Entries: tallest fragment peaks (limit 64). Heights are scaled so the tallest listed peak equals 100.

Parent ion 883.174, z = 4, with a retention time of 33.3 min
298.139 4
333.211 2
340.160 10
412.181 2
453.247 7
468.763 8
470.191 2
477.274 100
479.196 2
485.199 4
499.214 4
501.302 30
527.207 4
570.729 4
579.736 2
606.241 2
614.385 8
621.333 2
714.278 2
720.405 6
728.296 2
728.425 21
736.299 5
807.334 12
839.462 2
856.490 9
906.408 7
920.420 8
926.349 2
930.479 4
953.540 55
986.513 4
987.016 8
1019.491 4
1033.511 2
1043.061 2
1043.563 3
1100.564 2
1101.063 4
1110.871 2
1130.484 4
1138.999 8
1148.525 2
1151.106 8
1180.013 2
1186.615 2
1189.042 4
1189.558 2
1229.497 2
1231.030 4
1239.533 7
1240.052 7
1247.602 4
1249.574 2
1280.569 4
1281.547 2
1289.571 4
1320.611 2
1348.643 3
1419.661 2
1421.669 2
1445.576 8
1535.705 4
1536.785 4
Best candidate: NSPEANDNTNTATDIIANHPSNADVPQNLPAVSK
How sure: very likely
Elemental formula: C146H233N45O57
Theoretical neutral mass: 3528.6717 Da
Intensity explained: 75%
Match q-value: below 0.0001
Source protein: Uncharacterized protein (NEZAVI_LOCUS11039, A0A9P0MP64)
Organism: Nezara viridula
Observed mass: 3528.667 Da
Residues whose order the peaks leave open: N1-A5, N6-D7, N8-T11, I16-H19, P20-D24, P30-A31, V32-K34
Interpreted peaks: 333.211 y3, 501.302 y5, 614.385 y6, 728.425 y7, 856.490 y8, 953.540 y9, 477.274 y9++, 1536.785 y15, 986.513 y19++, 1043.061 y20++, 1100.564 y21++, 1151.106 y22++, 1186.615 y23++, 499.214 b5, 728.296 b7, 1229.497 b12, 1445.576 b14, 1239.533 b24++, 839.462 y8-NH3, 468.763 y9-NH3++, 926.349 b9-NH3, 1231.030 b24-NH3++, 1280.569 b25-NH3++, 298.139 int(PEA), 340.160 int(PQN), 412.181 int(PEAN), 453.247 int(PQNL), 485.199 int(PSNAD), 527.207 int(PEAND), 621.333 int(PQNLPA), 987.016 y19++ 13C, 1043.563 y20++ 13C, 1101.063 y21++ 13C

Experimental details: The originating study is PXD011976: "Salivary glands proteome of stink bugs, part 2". The sample material stems from Nezara viridula. The sample: material: salivary glands; sex and stage: mature female; extract: soluble protein extract, trypsin digest. For digestion, trypsin was used. Which instrument? Q Exactive Plus.